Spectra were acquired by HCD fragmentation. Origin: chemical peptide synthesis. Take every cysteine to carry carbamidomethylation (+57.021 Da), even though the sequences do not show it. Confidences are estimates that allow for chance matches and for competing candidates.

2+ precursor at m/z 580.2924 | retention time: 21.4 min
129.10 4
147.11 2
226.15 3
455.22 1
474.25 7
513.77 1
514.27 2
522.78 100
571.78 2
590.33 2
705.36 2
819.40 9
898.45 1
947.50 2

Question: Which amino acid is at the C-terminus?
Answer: K, lysine.

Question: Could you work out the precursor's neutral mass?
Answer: Subtract 1.00728 from the m/z and multiply the result by 2: 1158.570 Da.

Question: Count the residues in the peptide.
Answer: Number of residues: 10.

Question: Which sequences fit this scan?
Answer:
  DPKNDGCLLK 0.99

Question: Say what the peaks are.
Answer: 129.10 = y1-H2O | 147.11 = y1 | 226.15 = internal PK | 455.22 = b4 | 474.25 = y8++ | 513.77 = y9-H2O++ | 514.27 = y9-NH3++ | 522.78 = y9++ | 571.78 = p-NH3++ | 590.33 = y5 | 705.36 = y6 | 819.40 = y7 | 947.50 = y8